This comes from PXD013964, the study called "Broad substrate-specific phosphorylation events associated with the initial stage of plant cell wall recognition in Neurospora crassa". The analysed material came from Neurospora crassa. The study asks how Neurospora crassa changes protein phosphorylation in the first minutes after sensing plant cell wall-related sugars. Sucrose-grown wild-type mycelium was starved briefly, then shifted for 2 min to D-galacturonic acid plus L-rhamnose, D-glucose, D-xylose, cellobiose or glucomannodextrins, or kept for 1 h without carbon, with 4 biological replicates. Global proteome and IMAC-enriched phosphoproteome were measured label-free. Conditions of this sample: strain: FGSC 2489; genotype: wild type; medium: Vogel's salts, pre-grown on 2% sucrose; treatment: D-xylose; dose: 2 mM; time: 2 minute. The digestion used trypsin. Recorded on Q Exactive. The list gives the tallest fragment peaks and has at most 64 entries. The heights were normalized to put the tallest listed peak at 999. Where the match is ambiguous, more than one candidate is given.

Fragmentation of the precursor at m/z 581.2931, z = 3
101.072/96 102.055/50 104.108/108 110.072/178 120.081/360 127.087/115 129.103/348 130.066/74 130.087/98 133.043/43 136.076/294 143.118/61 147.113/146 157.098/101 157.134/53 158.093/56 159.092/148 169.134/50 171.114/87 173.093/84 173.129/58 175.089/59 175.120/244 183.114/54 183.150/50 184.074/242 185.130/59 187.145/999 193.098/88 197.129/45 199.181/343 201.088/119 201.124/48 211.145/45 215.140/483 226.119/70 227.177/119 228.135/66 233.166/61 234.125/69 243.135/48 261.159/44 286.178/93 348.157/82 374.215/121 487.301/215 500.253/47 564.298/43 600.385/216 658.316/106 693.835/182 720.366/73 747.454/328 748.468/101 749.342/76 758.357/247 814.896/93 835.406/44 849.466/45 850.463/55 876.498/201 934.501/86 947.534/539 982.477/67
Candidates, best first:
1. LLEAGC[Carbamidomethyl]VFSEFGTRR (90%)
Modified residues: carbamidomethylation on C6
Precursor mass error: -2.4 ppm
Matched intensity: 23%
Organism: Neurospora crassa
Neutral mass: 1740.857 Da
Marked peaks: 102.055 immonium E, 120.081 immonium F, 133.043 immonium C(cam), 158.093 y1-NH3, 175.120 y1, 199.181 a2, 227.177 b2, 500.253 y8++, 658.316 y11++, 693.835 y12++, 749.342 y13-H2O++, 758.357 y13++, 814.896 y14++, 835.406 y7-NH3, 982.477 y8-NH3